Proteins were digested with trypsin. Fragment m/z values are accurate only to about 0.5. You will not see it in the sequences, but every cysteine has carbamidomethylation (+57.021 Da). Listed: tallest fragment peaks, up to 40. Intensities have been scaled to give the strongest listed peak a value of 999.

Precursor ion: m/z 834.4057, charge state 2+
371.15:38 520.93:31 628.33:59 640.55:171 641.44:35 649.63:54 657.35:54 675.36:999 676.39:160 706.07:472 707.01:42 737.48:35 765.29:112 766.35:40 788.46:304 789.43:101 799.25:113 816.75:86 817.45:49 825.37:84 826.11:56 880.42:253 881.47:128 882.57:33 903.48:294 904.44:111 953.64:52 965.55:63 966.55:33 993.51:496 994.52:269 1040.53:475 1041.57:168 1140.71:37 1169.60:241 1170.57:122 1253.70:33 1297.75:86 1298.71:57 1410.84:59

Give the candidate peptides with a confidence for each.
AWLQEHDIPYTER(+10.01) - confident

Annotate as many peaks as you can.
371.15 -> b3; 520.93 -> y8^2; 628.33 -> b5; 640.55 -> y10-18^2; 649.63 -> y10^2; 657.35 -> y5-18; 675.36 -> y5; 676.39 -> y5+i; 706.07 -> y11^2; 737.48 -> a6; 765.29 -> b6; 766.35 -> b6+i; 788.46 -> y6; 789.43 -> y6+i; 799.25 -> y12^2; 825.37 -> parent-18^2; 880.42 -> b7; 881.47 -> b7+i; 903.48 -> y7; 904.44 -> y7+i; 965.55 -> a8; 993.51 -> b8; 994.52 -> b8+i; 1040.53 -> y8; 1041.57 -> y8+i; 1169.60 -> y9; 1170.57 -> y9+i; 1253.70 -> b10; 1297.75 -> y10; 1298.71 -> y10+i; 1410.84 -> y11